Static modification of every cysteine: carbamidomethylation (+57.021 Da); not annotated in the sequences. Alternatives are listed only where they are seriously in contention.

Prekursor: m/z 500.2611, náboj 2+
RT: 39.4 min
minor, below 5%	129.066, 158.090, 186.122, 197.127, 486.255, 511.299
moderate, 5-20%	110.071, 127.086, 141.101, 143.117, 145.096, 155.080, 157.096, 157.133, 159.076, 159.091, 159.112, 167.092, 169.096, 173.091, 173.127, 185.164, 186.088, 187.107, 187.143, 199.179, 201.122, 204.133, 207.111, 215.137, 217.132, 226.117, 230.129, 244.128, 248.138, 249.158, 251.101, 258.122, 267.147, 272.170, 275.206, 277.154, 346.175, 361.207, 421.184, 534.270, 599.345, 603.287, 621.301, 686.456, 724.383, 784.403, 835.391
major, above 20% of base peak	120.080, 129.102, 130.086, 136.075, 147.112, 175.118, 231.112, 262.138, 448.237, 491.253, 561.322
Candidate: QFYISVDK
Confidence: very strong
Not ruled out: none close
PTMs: none
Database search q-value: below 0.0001
Protein's organism: Phaeodactylum tricornutum
Measured neutral mass: 998.508 Da
Residues the ladder does not order: Q1-F2
Marked peaks: 120.080 = immonium F, 129.102 = y1-18, 130.086 = y1-17, 136.075 = immonium Y, 147.112 = y1, 159.112 = int. SV-28, 169.096 = int. SV-18, 173.127 = int. IS-28, 187.107 = int. SV, 201.122 = int. IS, 244.128 = y2-18, 248.138 = a2, 249.158 = int. YI-28, 258.122 = b2-18, 262.138 = y2, 277.154 = int. YI, 361.207 = y3, 421.184 = b3-18, 448.237 = y4, 491.253 = prec-18^2, 534.270 = b4-18, 561.322 = y5, 621.301 = b5-18, 724.383 = y6, 835.391 = b7-18

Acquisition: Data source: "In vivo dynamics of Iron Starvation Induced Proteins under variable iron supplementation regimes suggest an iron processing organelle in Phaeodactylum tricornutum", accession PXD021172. Source species: Phaeodactylum tricornutum. Recorded for this sample: material: cells. The proteins had been digested by trypsin. Instrument of acquisition: Q Exactive Plus.